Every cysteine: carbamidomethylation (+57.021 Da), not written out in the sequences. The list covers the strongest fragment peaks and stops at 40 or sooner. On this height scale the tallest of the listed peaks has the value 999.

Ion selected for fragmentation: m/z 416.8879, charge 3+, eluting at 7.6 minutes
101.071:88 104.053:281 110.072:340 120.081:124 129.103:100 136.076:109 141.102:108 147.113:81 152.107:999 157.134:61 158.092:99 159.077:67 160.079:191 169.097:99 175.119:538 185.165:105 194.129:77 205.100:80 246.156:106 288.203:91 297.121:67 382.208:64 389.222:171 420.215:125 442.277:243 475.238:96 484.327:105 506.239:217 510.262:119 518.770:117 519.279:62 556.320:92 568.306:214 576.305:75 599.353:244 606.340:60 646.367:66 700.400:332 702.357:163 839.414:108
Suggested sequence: PALQHK[+68.0262]AMER
Assignment confidence: high
Molecular formula: C54H89N17O15S
Error: -2.1 ppm
Bond coverage: 6 of 9
Taxon: Escherichia coli
Observed mass: 1247.642 Da
Peptide ends: one end was not made by the enzyme
Stretches of unproven order: L3-Q4, A7-E9
Fragment matches: 101.071 -> immonium Q | 104.053 -> immonium M | 110.072 -> immonium H | 141.102 -> a2 | 158.092 -> y1-17 | 169.097 -> b2 | 175.119 -> y1 | 420.215 -> y6^2+ | 475.238 -> y7-18^2+ | 506.239 -> y4 | 576.305 -> y9^2+ | 702.357 -> y5 | 839.414 -> y6

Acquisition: Sampled organism(s): Escherichia coli. Experimental condition: material: whole-cell protein; genotype: wild type; extract: crotonyl-lysine peptide enrichment. Protease: trypsin. The measurements used Q Exactive as the mass spectrometer and HCD for fragmentation.